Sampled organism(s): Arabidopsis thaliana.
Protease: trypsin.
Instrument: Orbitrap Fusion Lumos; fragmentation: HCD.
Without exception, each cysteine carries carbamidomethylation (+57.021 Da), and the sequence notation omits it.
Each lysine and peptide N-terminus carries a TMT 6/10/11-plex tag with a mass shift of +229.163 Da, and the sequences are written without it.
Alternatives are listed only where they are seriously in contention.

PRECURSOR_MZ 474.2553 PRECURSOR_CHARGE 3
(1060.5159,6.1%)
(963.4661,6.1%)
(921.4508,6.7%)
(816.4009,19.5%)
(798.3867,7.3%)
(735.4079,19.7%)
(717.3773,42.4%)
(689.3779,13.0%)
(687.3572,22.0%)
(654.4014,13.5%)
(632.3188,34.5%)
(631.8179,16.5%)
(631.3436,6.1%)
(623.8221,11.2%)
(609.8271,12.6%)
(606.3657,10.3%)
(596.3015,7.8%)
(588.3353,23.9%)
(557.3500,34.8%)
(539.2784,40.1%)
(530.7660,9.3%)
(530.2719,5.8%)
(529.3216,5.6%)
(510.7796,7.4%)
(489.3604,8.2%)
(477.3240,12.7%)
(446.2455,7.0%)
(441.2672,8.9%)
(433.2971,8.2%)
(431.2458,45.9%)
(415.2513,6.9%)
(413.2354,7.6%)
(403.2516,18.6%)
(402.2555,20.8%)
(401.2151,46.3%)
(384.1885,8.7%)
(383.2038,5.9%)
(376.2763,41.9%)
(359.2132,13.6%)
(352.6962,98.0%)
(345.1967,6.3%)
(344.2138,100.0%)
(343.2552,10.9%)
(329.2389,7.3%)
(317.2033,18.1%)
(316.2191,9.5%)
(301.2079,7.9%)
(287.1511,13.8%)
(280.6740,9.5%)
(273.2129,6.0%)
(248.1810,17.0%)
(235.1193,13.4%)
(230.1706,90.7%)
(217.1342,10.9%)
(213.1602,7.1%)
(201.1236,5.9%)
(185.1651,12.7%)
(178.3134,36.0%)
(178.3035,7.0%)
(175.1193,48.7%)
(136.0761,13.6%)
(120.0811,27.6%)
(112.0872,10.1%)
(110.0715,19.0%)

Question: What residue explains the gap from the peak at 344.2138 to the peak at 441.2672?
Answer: That is a gap of 97.0534, so it matches proline (P) (residue mass 97.0528).

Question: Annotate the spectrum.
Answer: 112.0872 = R-NH3 immonium, 120.0811 = F immonium, 175.1193 = y1, 230.1706 = tag ion, 316.2191 = a1, 344.2138 = b1, 352.6962 = y5++, 383.2038 = y3-H2O, 384.1885 = y3-NH3, 401.2151 = y3, 441.2672 = b2, 510.7796 = b6++, 530.2719 = y8-H2O++, 530.7660 = y8-NH3++, 539.2784 = y8++, 588.3353 = b3, 623.8221 = b8++, 687.3572 = y5-NH3, 717.3773 = b4, 816.4009 = y6-NH3, 963.4661 = y7-NH3, 1060.5159 = y8-NH3

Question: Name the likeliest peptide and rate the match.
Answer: NPFEFRPER [99%]

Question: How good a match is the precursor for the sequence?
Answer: m/z (calc) = 474.2560; error = -1.5 ppm.